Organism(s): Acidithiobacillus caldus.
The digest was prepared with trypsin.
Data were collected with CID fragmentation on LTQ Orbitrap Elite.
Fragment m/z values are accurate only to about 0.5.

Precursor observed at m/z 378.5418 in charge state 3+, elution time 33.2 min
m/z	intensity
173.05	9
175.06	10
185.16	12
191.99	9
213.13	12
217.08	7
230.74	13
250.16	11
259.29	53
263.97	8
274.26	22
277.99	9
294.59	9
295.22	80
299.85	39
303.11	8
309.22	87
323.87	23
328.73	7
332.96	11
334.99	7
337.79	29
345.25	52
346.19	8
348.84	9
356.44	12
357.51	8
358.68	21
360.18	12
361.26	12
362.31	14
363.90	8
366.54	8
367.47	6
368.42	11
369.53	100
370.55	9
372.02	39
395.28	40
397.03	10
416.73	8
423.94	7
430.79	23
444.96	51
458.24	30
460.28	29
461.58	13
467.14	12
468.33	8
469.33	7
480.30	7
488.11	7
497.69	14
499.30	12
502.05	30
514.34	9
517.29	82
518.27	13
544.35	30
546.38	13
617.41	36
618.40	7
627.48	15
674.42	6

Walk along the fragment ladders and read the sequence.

A precursor at m/z 378.5418 with charge 3+ means a neutral mass of 1132.604 Da.

y ions read from the C-terminal end; the starting point is water plus a proton (19.018):
y1 175.06: +156.04 = R
y2 274.26: +99.20 = V
y3 345.25: +70.99 = A
y4 460.28: +115.03 = D
y5 517.29: +57.01 = G
Intact peptide (MH+) less the final y ion: 616.32 = residues not identified by this step

b ladder, starting at 1.007 for a proton, read from the N-terminus:
b(n) 546.38: +545.37 = residues not identified by this step
b(n) 617.41: +71.03 = A
b(n) 674.42: +57.01 = G

Sequence with mass gaps: [gap 545.37]AGDAVR.

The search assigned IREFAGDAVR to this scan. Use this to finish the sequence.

The gap of 545.37 is IREF, calculated 545.296.
Peptide mass: 1132.599 Da (calculated).

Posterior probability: 0.99
Ions assigned: 175.06 [y1]; 259.29 [y5²⁺]; 274.26 [y2]; 309.22 [b5²⁺]; 328.73 [b6-H2O²⁺]; 337.79 [b6²⁺]; 345.25 [y3]; 368.42 [y7²⁺]; 395.28 [b7²⁺]; 423.94 [y8-H2O²⁺]; 430.79 [b8²⁺]; 460.28 [y4]; 480.30 [b9²⁺]; 517.29 [y5]; 518.27 [y5 13C]; 546.38 [b4]; 617.41 [b5]; 618.40 [b5 13C]; 674.42 [b6]